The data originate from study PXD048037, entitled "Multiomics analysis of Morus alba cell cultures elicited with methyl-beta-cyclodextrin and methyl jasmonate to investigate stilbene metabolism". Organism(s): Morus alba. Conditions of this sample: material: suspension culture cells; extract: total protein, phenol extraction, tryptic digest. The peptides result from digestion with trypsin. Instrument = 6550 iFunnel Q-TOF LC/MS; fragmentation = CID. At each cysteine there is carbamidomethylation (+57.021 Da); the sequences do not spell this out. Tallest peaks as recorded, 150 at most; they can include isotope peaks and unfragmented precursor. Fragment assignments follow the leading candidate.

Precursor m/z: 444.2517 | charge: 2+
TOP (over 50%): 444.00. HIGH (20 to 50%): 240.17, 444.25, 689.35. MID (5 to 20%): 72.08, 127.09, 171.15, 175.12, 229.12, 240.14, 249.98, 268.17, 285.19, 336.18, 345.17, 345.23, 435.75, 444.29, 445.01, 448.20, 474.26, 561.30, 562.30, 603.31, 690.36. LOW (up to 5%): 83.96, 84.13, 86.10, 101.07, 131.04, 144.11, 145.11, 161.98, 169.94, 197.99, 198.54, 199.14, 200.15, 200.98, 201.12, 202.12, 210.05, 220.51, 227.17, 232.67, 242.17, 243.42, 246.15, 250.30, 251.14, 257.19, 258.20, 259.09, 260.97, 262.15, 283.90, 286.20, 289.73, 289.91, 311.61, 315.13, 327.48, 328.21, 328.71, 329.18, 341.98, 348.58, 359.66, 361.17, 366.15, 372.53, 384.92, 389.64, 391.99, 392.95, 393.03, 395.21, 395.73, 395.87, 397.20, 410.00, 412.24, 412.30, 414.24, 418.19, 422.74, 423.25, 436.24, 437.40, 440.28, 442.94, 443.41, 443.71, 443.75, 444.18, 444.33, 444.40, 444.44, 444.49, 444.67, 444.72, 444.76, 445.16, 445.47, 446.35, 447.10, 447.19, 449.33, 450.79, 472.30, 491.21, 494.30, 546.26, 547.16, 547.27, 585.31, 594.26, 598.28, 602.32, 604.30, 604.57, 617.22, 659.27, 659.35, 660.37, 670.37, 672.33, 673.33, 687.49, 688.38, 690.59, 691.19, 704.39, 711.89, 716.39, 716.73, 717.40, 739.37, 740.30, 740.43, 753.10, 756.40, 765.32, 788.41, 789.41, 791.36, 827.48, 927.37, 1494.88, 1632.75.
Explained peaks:
72.08,immonium V
86.10,immonium L/I
144.11,a1
175.12,y1
257.19,a2
258.20,a2 isotope
268.17,b2-NH3
285.19,b2
345.23,y3
397.20,b3-NH3
414.24,b3
435.75,parent-NH3++
474.26,y4
585.31,y5-H2O
603.31,y5
716.39,y6
717.40,y6 isotope
Candidate: K[Carbamyl]LEEAVR
Chance of being right: 0.90
Mods: carbamylation on K1; Precursor mass error: +1.8 ppm; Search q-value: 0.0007